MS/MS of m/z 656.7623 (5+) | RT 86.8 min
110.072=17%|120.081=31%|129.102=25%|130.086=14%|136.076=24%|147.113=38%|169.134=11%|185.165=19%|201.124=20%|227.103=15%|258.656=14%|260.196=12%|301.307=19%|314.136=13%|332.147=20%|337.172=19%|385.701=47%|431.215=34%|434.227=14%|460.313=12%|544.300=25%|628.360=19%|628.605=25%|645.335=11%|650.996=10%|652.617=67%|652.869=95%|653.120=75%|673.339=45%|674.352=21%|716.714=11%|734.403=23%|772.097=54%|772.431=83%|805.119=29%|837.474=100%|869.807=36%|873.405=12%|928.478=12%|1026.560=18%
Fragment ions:
110.072 → immonium H
120.081 → immonium F
129.102 → y1-H2O
130.086 → y1-NH3
147.113 → y1
201.124 → int IS
227.103 → int EP
260.196 → y2
314.136 → b3-H2O
332.147 → b3
337.172 → b6^2+
385.701 → b7^2+
431.215 → b4
434.227 → b8^2+
460.313 → y4
544.300 → b5
673.339 → b6
734.403 → y19^3+
772.097 → y20^3+
772.431 → y20^3+ isotope
805.119 → y21^3+
837.474 → y22^3+
Call: GHHVLEPPVITEQSPRRLVVFPTDDISLK
Estimated probability: 90%
Mods: none; Molecular formula: C148H239N41O43; Calculated monoisotopic mass: 3278.7775 Da; Mass error: -0.7 ppm; Explained intensity: 58%; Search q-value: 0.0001; Precursor neutral mass: 3278.775 Da; Order not fixed by the main ion series: G1-H3, T11-D25, I26-S27

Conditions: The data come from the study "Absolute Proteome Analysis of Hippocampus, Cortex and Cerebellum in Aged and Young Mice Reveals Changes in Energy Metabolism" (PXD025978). Species sampled: Mus musculus. Sample details: strain: C57BL/10J; extract: SDS lysate, MED FASP LysC and trypsin digest. Protease: trypsin. The peptide ions were fragmented by HCD; the mass spectrometer was Q Exactive HF.